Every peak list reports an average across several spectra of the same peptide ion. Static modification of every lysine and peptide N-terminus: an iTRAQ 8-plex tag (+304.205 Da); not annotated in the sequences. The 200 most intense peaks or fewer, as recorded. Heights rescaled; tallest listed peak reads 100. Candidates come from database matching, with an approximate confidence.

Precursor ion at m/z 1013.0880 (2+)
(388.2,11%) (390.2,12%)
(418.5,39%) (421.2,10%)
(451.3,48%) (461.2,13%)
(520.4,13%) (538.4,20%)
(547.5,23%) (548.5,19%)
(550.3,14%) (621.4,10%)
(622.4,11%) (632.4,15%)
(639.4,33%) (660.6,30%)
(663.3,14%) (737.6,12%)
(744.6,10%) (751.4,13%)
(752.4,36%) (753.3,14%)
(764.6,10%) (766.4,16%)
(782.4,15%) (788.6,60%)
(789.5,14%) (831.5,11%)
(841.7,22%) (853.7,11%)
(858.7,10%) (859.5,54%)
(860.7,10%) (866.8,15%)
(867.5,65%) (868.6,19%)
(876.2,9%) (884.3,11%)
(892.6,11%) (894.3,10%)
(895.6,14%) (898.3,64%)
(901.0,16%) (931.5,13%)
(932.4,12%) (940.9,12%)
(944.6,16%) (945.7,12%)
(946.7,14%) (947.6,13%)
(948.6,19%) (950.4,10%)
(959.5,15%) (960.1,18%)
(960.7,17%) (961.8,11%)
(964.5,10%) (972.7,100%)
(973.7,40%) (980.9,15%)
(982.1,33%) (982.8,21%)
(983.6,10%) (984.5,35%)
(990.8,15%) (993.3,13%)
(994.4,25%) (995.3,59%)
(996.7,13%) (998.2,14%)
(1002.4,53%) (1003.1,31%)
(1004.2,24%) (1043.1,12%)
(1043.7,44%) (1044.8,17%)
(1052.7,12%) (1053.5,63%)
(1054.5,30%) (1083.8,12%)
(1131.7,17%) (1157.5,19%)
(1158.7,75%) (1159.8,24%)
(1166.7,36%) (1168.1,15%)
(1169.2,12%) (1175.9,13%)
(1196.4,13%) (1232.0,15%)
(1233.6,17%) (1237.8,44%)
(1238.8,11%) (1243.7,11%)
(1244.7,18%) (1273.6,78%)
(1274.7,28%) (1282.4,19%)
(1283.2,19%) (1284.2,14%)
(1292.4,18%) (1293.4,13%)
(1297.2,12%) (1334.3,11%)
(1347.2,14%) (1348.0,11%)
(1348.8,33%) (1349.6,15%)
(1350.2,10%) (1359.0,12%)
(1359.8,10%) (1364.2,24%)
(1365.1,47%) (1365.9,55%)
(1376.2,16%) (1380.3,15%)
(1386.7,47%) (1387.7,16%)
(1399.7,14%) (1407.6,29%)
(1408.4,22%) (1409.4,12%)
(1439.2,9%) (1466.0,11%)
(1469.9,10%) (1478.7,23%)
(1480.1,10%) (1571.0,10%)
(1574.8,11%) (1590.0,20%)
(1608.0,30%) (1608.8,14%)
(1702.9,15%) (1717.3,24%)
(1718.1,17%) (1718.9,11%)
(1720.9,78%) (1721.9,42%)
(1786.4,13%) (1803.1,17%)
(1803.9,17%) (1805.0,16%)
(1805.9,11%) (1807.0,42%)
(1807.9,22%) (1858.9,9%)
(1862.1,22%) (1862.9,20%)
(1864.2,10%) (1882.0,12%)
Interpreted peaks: 451.3 = y1 +K, 538.4 = y2 +S, 639.4 = y3 +T, 752.4 = y4 +I, 867.5 = y5 +D, 1053.5 = y7 +AD, 1166.7 = y8 +I, 1237.8 = y9 +A, 1365.9 = y10 +Q, 1478.7 = y11 +I, 1608.0 = y12 +E, 418.5 = b1 +L, 547.5 = b2 +E, 660.6 = b3 +I, 788.6 = b4 +Q, 859.5 = b5 +A, 972.7 = b6 +I, 1043.7 = b7 +A, 1158.7 = b8 +D, 1273.6 = b9 +D, 1386.7 = b10 +I, 1574.8 = b12 +TS, 622.4 = y3-NH3, 1469.9 = b11-H2O, 390.2 = a1, 632.4 = a3, 831.5 = a5, 753.3 = y4 M+1, 789.5 = b4 M+1, 860.7 = b5 M+1, 868.6 = y5 M+1, 973.7 = b6 M+1, 1044.8 = b7 M+1, 1054.5 = y7 M+1, 1159.8 = b8 M+1, 1238.8 = y9 M+1, 1274.7 = b9 M+1, 1387.7 = b10 M+1, 1608.8 = y12 M+1
Ranked matches:
1) LEIQAIADDITSK (99%)
Matched intensity: 40%
Bond coverage: 12 of 12
Protein match: Cytochrome b6 (petB, P56773)
Species: Arabidopsis thaliana
Residues whose order the peaks leave open: none

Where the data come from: Biological source: Arabidopsis thaliana. The peptide ions were fragmented by CID. Fragment m/z values are accurate only to about 0.5.